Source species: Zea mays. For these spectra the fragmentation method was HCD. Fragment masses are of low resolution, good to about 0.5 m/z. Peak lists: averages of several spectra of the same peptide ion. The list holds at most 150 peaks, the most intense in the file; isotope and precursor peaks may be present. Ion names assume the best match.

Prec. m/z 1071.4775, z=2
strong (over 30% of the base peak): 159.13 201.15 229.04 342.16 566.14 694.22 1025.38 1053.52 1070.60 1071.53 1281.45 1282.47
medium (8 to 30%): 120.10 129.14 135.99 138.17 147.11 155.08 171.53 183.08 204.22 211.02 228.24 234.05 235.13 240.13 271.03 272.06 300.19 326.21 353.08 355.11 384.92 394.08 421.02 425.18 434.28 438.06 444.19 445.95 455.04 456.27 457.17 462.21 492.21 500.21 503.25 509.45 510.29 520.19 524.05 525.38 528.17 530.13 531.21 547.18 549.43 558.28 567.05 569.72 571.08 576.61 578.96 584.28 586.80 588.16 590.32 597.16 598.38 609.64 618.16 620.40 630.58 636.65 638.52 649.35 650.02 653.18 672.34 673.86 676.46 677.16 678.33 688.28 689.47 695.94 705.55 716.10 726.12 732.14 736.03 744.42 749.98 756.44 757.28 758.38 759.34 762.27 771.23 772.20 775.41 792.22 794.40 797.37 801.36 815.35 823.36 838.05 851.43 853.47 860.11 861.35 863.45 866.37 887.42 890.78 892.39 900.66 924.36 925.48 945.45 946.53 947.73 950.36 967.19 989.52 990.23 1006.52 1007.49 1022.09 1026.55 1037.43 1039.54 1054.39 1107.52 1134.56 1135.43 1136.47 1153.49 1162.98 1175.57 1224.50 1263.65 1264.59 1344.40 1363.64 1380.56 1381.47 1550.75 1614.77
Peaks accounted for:
* 147.11 = y1
* 234.05 = y2
* 394.08 = y3
* 566.14 = y5
* 694.22 = y6
* 823.36 = y7
* 924.36 = y8
* 1025.38 = y9
* 1153.49 = y10
* 1224.50 = y11
* 1281.45 = y12
* 1380.56 = y13
* 1614.77 = y15
* 229.04 = b2
* 342.16 = b3
* 528.17 = b4
* 762.27 = b6
* 861.35 = b7
* 989.52 = b9
* 1135.43 = y10-H2O
* 211.02 = b2-H2O
* 201.15 = a2
* 500.21 = a4
* 159.13 = imm. W
* 567.05 = y5 iso1
* 925.48 = y8 iso1
* 1026.55 = y9 iso1
* 1136.47 = y10-H2O iso1
* 1282.47 = y12 iso1
* 1381.47 = y13 iso1
Possible peptides:
- EVIWSM(ox)VGAQTTEQGDC(cam)SK | very high
Modifications: oxidation on M6 and carbamidomethylation on C17 | Bond coverage: 15 of 18 | Order not shown by the fragments: E1-V2, S5-M6, G15-D16